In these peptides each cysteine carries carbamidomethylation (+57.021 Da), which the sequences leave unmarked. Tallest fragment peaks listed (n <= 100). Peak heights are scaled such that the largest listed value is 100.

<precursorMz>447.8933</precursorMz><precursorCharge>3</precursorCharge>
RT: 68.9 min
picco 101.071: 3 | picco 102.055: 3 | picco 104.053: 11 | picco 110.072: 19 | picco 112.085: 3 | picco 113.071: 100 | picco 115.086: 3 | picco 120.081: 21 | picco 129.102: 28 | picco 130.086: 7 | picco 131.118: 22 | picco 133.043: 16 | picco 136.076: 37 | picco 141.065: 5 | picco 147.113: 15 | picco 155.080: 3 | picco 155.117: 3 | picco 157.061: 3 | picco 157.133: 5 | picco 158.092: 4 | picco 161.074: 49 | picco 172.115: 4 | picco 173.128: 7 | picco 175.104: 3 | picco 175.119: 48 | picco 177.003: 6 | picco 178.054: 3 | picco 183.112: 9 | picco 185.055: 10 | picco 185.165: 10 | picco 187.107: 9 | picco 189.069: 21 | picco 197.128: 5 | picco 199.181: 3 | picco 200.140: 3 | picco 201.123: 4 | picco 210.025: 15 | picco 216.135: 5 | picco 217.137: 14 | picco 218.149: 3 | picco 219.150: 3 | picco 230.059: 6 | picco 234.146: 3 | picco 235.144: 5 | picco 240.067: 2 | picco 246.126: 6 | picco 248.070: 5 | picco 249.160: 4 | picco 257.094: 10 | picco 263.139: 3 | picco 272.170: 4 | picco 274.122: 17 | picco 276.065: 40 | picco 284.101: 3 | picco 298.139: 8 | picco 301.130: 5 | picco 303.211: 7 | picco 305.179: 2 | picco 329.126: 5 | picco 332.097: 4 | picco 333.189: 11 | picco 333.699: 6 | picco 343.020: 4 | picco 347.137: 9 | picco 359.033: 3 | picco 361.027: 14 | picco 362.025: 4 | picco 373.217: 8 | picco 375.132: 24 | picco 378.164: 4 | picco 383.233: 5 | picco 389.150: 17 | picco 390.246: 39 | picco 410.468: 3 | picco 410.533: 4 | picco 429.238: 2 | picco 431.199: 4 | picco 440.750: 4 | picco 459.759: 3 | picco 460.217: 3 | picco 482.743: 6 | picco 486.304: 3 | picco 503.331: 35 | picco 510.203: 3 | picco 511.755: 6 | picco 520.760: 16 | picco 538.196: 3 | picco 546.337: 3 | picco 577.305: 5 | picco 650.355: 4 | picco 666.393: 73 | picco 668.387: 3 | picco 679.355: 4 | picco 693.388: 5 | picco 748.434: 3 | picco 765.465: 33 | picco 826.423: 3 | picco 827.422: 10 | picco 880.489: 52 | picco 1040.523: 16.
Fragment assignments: y1 175.119; y2 303.211; y3 390.246; y4 503.331; y5 666.393; y5^2 333.699; y6 765.465; y6^2 383.233; y7 880.489; y7^2 440.750; y8 1040.523; y8^2 520.760; y9^2 577.305; b2 189.069; y1-NH3 158.092; y3-NH3 373.217; y4-NH3 486.304; y6-NH3 748.434; y8-H2O^2 511.755; a2 161.074; internal IS-CO 173.128; internal IS-H2O 183.112; internal IS 201.123; internal SK 216.135; internal VY-CO 235.144; internal LC-CO 246.126; internal CD-CO 248.070; internal VY 263.139; internal LC 274.122; internal CD 276.065; internal CDV 375.132; internal DVY 378.164; internal LCD 389.150; internal CDVY 538.196; imm. M 104.053; imm. R-NH3 112.085; imm. C(cam) 133.043; imm. Y 136.076
Leading candidate: GMLCDVYISKR - 0.99
Monoisotopic mass: 1340.6581 Da
Bond coverage: 9 of 10
Neutral mass: 1340.658 Da

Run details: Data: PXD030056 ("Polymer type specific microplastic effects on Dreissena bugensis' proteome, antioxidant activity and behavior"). The sample comes from Dreissena rostriformis bugensis. The sample: material: digestive gland. The sample was digested using trypsin. Recorded on Q Exactive HF-X.